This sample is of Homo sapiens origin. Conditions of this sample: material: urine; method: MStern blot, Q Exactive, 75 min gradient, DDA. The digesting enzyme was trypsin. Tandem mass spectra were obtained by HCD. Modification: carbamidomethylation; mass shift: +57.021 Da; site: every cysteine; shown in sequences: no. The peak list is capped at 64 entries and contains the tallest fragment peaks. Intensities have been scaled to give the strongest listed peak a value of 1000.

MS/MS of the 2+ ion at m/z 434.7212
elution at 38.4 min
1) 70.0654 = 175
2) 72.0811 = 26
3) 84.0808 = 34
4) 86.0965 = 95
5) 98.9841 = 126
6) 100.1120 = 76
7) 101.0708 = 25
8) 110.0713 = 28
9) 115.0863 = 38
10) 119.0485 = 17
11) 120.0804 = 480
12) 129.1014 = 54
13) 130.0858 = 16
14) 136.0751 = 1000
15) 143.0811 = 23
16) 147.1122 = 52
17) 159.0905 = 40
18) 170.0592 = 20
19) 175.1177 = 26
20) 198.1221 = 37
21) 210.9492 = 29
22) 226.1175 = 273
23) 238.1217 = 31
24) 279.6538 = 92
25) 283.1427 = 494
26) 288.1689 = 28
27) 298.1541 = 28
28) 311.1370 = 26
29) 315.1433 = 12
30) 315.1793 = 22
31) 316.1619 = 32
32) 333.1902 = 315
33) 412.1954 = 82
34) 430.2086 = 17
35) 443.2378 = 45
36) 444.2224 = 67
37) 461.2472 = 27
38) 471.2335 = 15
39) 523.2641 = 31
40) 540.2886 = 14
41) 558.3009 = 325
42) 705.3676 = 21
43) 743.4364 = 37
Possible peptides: {"YFPQWK": "confident"}
Mods: none | Molecular formula: C45H57N9O9 | Precursor mass error: -0.1 ppm | Matched intensity: 84% | Cleavages seen: 5 of 5 | Protein's organism: Homo sapiens | Residues the ladder does not order: none
Ions assigned: {"y1": 147.1122, "y2": 333.1902, "y3": 461.2472, "y4": 558.3009, "y4²⁺": 279.6538, "y5": 705.3676, "b2": 311.1370, "y1-H2O": 129.1014, "y1-NH3": 130.0858, "y2-H2O": 315.1793, "y2-NH3": 316.1619, "y3-H2O": 443.2378, "y3-NH3": 444.2224, "y4-H2O": 540.2886, "a2": 283.1427, "int. PQ-CO": 198.1221, "int. PQ": 226.1175, "int. QW": 315.1433, "int. PQW": 412.1954, "P immonium": 70.0654, "K-NH3 immonium": 84.0808, "Q immonium": 101.0708, "F immonium": 120.0804, "Y immonium": 136.0751, "W immonium": 159.0905}